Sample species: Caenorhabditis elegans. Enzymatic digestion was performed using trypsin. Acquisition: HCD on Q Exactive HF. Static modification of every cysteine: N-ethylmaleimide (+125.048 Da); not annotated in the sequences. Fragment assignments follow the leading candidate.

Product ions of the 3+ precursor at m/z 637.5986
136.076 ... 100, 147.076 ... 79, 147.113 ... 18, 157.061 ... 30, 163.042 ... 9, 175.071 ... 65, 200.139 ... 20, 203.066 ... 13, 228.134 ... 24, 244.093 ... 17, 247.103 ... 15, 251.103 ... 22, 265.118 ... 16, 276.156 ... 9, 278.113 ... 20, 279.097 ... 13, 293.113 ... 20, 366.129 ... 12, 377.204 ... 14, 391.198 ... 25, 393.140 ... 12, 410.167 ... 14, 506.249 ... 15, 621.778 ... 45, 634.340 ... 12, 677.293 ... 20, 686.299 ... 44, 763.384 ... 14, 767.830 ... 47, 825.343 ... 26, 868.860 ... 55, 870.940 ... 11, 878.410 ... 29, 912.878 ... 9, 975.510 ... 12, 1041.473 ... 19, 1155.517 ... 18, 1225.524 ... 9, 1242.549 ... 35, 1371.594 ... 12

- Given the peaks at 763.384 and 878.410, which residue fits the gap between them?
  The match is aspartate (D): gap 115.026, residue mass 115.027.

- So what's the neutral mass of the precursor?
  First m/z − 1.00728, then × 3: 1909.774 Da.

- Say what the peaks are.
  136.076	imm. Y
147.076	a2
175.071	b2
868.860	y14^2+
767.830	y12^2+
621.778	y10^2+
686.299	y11^2+
1242.549	y10
157.061	b2-H2O
878.410	y7
825.343	y13^2+
251.103	internal-DY-CO
293.113	internal-YE
677.293	y11-H2O^2+
278.113	internal-NY
1041.473	y8
147.113	y1
1155.517	y9
244.093	b3-H2O
265.118	internal-YE-CO
506.249	y4
763.384	y6
377.204	y3
279.097	internal-DY
203.066	internal-SD
366.129	internal-SDY
634.340	y5
393.140	internal-NYD
1371.594	y11
1225.524	y10-NH3
276.156	y2

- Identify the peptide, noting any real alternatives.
  SSSDYESNYDEKETEK
Probability correct: 99%

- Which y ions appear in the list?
  y1, y2, y3, y4, y5, y6, y7, y8, y9, y10, y11, y12, y13 and y14.